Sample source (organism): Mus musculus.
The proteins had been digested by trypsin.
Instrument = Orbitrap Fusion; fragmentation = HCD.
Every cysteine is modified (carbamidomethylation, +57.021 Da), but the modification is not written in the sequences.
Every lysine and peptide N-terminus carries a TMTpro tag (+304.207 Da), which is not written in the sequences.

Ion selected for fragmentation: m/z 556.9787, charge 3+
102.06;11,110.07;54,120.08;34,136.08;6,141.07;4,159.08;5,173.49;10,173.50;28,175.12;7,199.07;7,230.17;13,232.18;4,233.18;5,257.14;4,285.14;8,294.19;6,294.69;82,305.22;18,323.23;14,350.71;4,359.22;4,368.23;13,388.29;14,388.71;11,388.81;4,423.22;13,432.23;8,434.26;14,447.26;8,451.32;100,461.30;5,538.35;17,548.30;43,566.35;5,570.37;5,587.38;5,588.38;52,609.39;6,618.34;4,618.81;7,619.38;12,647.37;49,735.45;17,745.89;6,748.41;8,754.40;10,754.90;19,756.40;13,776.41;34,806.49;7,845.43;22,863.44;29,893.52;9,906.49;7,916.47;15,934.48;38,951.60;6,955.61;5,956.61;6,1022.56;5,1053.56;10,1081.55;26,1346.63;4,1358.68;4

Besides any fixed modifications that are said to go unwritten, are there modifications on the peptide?
None.

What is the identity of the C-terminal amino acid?
Lysine [K].

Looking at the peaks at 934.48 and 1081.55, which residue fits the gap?
It works out to 147.07, which fits phenylalanine (F) (residue mass 147.07).

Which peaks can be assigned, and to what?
{"Imm-E": 102.06, "Imm-H": 110.07, "Imm-F": 120.08, "int(SA-H2O)": 141.07, "int(SA)": 159.08, "int(FH-CO)": 257.14, "int(FH)": 285.14, "y2^2": 294.69, "cleaved tag": 305.22, "y3^2": 368.23, "b1": 434.26, "y5^2": 447.26, "y1": 451.32, "b3": 548.30, "y2-H2O": 570.37, "y2": 588.38, "y9^2": 618.34, "a4": 619.38, "b4": 647.37, "y3": 735.45, "a5": 748.41, "b5": 776.41, "y4": 806.49, "b6-H2O": 845.43, "b6": 863.44, "y5": 893.52, "a7": 906.49, "b7-H2O": 916.47, "b7": 934.48, "y6": 1022.56, "a8": 1053.56, "b8": 1081.55}

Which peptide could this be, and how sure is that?
EGGVESAFHK
Confidence: very high

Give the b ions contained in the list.
b1, b3, b4, b5, b6, b7 and b8.

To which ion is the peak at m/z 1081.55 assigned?
m/z 1081.55 is due to b8, that is, the first 8 residues (EGGVESAF), charge 1+.

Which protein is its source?
Macrophage-capping protein (Capg, P24452), residues 119 to 128.

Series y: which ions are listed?
y1, y2, y3, y4, y5, y6 and y9.